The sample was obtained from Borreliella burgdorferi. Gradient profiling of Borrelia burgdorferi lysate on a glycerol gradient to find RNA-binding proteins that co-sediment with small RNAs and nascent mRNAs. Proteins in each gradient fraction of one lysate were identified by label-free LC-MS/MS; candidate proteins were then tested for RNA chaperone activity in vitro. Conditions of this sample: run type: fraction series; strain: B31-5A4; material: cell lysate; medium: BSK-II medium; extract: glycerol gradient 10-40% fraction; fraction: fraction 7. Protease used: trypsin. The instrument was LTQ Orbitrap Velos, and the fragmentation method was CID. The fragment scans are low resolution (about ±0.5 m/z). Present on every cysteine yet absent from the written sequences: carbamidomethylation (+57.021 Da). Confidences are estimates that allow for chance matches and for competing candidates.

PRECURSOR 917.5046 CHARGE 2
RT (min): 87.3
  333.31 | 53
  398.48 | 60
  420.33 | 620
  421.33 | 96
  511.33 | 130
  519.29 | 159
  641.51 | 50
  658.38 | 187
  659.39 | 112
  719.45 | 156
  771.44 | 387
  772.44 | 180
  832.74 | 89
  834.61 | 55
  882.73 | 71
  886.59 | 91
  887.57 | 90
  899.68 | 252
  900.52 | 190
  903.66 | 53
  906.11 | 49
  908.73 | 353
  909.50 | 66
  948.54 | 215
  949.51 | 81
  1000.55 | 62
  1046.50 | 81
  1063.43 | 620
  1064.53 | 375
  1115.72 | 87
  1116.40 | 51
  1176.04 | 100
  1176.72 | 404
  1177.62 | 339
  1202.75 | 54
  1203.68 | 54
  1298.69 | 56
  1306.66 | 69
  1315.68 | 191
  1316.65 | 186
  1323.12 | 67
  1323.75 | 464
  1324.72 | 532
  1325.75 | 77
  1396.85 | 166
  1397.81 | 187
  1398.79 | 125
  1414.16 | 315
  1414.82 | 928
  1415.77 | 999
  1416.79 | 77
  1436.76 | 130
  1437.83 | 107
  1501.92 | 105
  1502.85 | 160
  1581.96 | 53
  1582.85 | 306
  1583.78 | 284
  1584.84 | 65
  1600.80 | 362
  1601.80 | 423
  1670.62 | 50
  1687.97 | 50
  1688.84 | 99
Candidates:
* GIQVLFLDNDSLVSVSK, 0.99
Modified residues: none; Molecular formula: C82H136N20O27; Calculated mass: 1832.9884 Da; Precursor mass error: +3.4 ppm; Intensity explained: 80%; Bonds covered: 14 of 16; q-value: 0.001; Species: Borreliella burgdorferi; Order not shown by the fragments: G1-I2, Q3-V4
Matched peaks: 333.31 is y3, 398.48 is b4, 420.33 is y4, 421.33 is y4 M+1, 511.33 is b5, 519.29 is y5, 641.51 is b6-NH3, 658.38 is b6, 719.45 is y7, 771.44 is b7, 772.44 is b7 M+1, 832.74 is y15^2, 834.61 is y8, 886.59 is b8, 908.73 is precursor-H2O^2, 948.54 is y9, 949.51 is y9 M+1, 1000.55 is b9, 1046.50 is y10-NH3, 1063.43 is y10, 1064.53 is y10 M+1, 1115.72 is b10, 1176.72 is y11, 1177.62 is y11 M+1, 1202.75 is b11, 1298.69 is b12-NH3, 1306.66 is y12-NH3, 1315.68 is b12, 1316.65 is b12 M+1, 1323.75 is y12, 1396.85 is b13-H2O, 1397.81 is b13-NH3, 1398.79 is b13-NH3 M+1, 1414.82 is b13, 1415.77 is b13 M+1, 1436.76 is y13, 1437.83 is y13 M+1, 1501.92 is b14, 1582.85 is b15-H2O, 1583.78 is b15-H2O M+1, 1600.80 is b15, 1601.80 is b15 M+1, 1687.97 is b16